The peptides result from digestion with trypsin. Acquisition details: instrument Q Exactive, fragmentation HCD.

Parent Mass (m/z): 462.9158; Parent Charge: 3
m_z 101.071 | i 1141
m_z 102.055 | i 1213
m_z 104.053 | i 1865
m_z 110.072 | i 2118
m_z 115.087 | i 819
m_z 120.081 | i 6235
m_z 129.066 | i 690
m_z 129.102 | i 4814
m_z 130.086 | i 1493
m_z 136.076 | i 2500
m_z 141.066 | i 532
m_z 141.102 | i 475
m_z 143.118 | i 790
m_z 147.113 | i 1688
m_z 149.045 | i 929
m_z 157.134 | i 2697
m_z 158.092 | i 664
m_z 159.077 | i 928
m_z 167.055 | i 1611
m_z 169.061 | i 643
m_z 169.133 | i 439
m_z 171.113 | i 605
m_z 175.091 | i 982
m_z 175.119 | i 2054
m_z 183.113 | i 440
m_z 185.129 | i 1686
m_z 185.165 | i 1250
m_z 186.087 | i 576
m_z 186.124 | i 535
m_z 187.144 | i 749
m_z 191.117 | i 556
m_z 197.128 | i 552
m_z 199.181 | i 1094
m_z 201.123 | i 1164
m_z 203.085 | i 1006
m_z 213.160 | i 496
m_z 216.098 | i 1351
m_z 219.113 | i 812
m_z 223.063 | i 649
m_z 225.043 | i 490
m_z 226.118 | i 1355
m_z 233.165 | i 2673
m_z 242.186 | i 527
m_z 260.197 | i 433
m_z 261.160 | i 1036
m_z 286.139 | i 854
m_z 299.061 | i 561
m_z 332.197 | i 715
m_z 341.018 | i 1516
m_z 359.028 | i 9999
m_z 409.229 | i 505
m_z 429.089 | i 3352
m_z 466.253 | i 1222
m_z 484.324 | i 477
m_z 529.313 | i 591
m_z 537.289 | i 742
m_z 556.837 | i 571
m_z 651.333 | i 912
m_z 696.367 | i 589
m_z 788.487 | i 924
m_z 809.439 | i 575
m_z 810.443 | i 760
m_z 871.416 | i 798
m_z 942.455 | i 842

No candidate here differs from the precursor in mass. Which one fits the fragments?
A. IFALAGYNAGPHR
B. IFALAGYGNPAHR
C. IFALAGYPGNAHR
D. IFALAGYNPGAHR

IFALAGYNAGPHR, labeled A.

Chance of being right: 99%
Peak identities: 110.072 immonium H | 120.081 immonium F | 136.076 immonium Y | 158.092 y1-NH3 | 175.119 y1 | 226.118 internal AGP | 233.165 a2 | 261.160 b2 | 332.197 b3 | 409.229 y3 | 466.253 y4 | 537.289 y5 | 651.333 y6 | 871.416 y8 | 942.455 y9